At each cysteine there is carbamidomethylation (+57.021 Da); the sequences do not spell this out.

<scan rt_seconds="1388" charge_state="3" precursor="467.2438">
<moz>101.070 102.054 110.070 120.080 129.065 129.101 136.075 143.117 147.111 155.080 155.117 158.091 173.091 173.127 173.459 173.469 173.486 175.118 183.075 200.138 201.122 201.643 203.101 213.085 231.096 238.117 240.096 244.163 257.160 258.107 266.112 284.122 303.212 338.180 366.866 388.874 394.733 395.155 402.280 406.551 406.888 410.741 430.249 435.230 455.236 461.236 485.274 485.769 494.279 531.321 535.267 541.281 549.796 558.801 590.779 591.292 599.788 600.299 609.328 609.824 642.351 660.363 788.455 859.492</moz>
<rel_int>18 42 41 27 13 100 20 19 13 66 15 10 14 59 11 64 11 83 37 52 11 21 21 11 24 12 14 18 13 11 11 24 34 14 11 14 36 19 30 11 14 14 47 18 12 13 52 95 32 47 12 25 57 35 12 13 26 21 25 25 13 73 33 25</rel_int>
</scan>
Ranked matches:
  [-17.0265]-QATEQAKEEVKR	0.99
Modified residues: cyclisation to pyroglutamate on the N-terminus
Calculated monoisotopic mass: 1398.7103 Da
Share of listed intensity explained: 64%
Cleavages seen: 10 of 11
Protein match: DNA-directed RNA polymerase II subunit RPB7 (ROHU_014470, A0A498NTK4)
Neutral mass: 1398.710 Da
Peaks accounted for: {"y1": 175.118, "y2": 303.212, "y3": 402.280, "y3^2+": 201.643, "y4": 531.321, "y5": 660.363, "y6": 788.455, "y6^2+": 394.733, "y7": 859.492, "y7^2+": 430.249, "y8^2+": 494.279, "y9^2+": 558.801, "y10^2+": 609.328, "y10^3+": 406.551, "b2": 183.075, "b3": 284.122, "y1-NH3": 158.091, "y4-H2O^2+": 257.160, "y5-H2O": 642.351, "y8-H2O^2+": 485.274, "y8-NH3^2+": 485.769, "y9-H2O^2+": 549.796, "b3-H2O": 266.112, "b4-H2O": 395.155, "a2": 155.080, "precursor-H2O^3+": 461.236, "int(AT)": 173.091, "int(AK)": 200.138, "int(TE-CO)": 203.101, "int(TE-H2O)": 213.085, "int(TE)": 231.096, "int(EQ-H2O)": 240.096, "int(EQ)": 258.107, "Imm-Q": 101.070, "Imm-E": 102.054, "y10^3+ 13C": 406.888}

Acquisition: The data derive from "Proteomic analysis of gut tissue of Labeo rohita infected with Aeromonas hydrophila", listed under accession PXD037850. The sample derives from Labeo rohita. Sample details: material: intestine tissue; treatment: vehicle (PBS injection); time: 48 hours post infection. The proteins underwent trypsin digestion. Measured on Orbitrap Fusion (HCD).